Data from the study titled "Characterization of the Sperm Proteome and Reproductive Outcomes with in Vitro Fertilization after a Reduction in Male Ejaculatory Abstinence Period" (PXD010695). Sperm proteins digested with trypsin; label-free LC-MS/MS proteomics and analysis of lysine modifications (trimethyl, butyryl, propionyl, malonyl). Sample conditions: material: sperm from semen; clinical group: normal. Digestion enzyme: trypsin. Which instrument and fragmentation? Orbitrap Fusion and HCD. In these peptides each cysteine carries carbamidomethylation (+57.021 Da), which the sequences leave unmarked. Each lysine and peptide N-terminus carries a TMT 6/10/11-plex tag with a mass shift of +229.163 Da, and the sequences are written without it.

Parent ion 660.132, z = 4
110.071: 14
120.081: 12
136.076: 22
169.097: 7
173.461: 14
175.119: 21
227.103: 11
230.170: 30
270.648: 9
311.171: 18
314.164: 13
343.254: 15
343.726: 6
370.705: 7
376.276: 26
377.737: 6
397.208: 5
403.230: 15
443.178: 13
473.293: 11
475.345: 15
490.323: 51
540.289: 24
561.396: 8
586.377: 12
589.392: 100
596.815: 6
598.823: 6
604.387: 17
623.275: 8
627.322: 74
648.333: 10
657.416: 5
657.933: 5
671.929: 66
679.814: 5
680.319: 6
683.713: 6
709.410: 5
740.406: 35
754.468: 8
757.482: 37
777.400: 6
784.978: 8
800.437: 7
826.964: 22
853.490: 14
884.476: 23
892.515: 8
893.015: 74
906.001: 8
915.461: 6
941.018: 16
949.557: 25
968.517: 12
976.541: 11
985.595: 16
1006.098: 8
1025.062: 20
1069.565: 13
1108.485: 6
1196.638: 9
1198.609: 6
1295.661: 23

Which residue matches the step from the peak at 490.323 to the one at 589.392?
The spacing of 99.069 matches valine (V), whose residue mass is 99.068.

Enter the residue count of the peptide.
The peptide has 19 residues.

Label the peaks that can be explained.
110.07  imm H
120.08  imm F
169.10  int. PA
175.12  y1+
227.10  int. PE
230.17  whole tag
270.65  y4++
314.16  y5++
343.25  b1+
370.71  y6++
397.21  int. PALD
403.23  y3+
443.18  int. PETD
473.29  int. DK
490.32  b2+
540.29  y4+
561.40  a3+
586.38  int. LDK
589.39  b3+
627.32  y5+
648.33  y11++
657.42  int. ALDK
671.93  b8++
683.71  y16+++
740.41  y6+
754.47  int. PALDK
757.48  b5+
784.98  b10++
826.96  y12++
853.49  y7+
884.48  y13++
893.02  b12++
941.02  y14++
949.56  b13++
968.52  y8+
976.54  y15++
985.60  b7+
1006.10  b14++
1025.06  y16++
1069.57  y9+
1198.61  y10+
1295.66  y11+

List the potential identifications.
{"LFVPALDKPETDLLSHLDR": "almost certain, 99%"}

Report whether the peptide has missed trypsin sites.
No, none.

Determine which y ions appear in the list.
y1, y3, y4, y5, y6, y7, y8, y9, y10, y11, y12, y13, y14, y15 and y16.

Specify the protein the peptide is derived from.
Dual specificity protein phosphatase 12 (DUSP12, Q9UNI6), residues 78 to 96.

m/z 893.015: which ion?
m/z 893.015 = b12++; the first 12 residues (LFVPALDKPETD), charge 2+.